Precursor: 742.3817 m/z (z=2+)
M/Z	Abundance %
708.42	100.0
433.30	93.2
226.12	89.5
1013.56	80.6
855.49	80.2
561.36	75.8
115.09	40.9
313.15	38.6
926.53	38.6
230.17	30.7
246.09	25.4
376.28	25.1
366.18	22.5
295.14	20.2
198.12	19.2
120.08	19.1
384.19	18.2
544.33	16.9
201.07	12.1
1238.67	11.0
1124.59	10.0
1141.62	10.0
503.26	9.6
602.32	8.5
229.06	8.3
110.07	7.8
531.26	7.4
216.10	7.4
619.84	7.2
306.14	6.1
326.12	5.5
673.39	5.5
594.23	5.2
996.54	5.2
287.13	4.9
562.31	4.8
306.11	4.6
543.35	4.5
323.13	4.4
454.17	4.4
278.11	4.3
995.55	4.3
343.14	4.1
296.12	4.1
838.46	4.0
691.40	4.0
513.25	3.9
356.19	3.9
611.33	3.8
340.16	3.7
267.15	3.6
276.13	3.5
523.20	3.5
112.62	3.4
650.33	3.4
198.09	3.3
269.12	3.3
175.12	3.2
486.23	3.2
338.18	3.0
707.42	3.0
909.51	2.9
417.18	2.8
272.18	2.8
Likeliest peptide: MNPQSAFFQGK[+229.1629]
Match probability: 99%
Also possible: none in contention
Mods: a TMT 6/10/11-plex tag on K11; Elemental formula: C64[13C]4H103N16[15N]O18S; Calculated monoisotopic mass: 1482.7492 Da; Error: -0.3 ppm; Share of listed intensity explained: 84%; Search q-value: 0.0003; Organism: Mus musculus
Annotated peaks: 708.42 y4 | 433.30 y2 | 226.12 int PQ | 1013.56 y7 | 855.49 y5 | 561.36 y3 | 313.15 int PQS | 926.53 y6 | 230.17 cleaved tag | 246.09 b2 | 376.28 y1 | 295.14 int PQS-H2O | 198.12 int PQ-CO | 120.08 immonium F | 384.19 int PQSA | 544.33 y3-NH3 | 1238.67 y9 | 1124.59 y8-NH3 | 1141.62 y8 | 229.06 b2-NH3 | 531.26 int PQSAF | 216.10 int QS | 619.84 y9++ | 306.14 int SAF | 326.12 b3-NH3 | 996.54 y7-NH3 | 287.13 int QSA | 562.31 y8-H2O++ | 543.35 y3-H2O | 454.17 b4-NH3 | 995.55 y7-H2O | 343.14 b3 | 838.46 y5-NH3 | 691.40 y4-NH3 | 611.33 y9-NH3++ | 340.16 int NPQ | 276.13 int FQ | 198.09 int QS-H2O | 269.12 int QSA-H2O | 909.51 y6-NH3

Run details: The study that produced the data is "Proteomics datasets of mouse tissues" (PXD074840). The sample material stems from Mus musculus. Tissue-resolved proteome and N-glycoproteome atlas of adult male and female C57BL/6N mice across many tissues. Each tissue was analysed as a TMT 11-plex set of five males and five females plus a pooled reference. Recorded for this sample: strain: C57BL/6N; sex: male and female mixed in TMT set. Peptides were produced with trypsin as the protease. Setup: Orbitrap Exploris 240, HCD.